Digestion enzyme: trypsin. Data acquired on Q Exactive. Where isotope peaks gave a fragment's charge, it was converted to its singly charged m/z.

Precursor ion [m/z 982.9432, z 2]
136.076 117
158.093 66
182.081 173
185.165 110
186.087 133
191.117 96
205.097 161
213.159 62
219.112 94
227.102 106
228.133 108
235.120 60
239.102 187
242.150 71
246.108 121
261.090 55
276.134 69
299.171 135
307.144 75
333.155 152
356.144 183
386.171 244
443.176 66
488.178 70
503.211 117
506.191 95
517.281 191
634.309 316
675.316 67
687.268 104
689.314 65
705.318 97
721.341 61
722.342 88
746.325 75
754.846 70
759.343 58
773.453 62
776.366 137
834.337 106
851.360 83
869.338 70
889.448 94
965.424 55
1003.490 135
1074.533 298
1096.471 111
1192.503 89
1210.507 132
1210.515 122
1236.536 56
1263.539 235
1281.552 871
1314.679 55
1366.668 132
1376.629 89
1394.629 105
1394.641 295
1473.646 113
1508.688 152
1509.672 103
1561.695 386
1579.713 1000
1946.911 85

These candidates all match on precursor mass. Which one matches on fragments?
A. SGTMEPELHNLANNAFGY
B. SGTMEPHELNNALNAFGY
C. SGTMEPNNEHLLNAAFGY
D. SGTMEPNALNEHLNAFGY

The answer is B.

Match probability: 99%
Fragment annotation: y1 at 182.08; y2 at 239.10; y3 at 386.17; b3 at 246.11; b5 at 506.19; b8 at 869.34; b10 at 1096.47; b11 at 1210.52; b12 at 1281.55; b13 at 1394.64; b14 at 1508.69; b14(2+) at 754.85; b15 at 1579.71; y13-H2O(2+) at 721.34; b5-H2O at 488.18; b11-H2O at 1192.50; b12-H2O at 1263.54; b13-H2O at 1376.63; b13-NH3(2+) at 689.31; b14-NH3(2+) at 746.33; b15-H2O at 1561.70; int(NA-CO) at 158.09; int(NA) at 186.09; int(AF-CO) at 191.12; int(FG) at 205.10; int(AF) at 219.11; int(EP) at 227.10; int(LN) at 228.13; int(PH) at 235.12; int(ME) at 261.09; int(AFG) at 276.13; int(NAL) at 299.17; int(NAF) at 333.16; imm(Y) at 136.08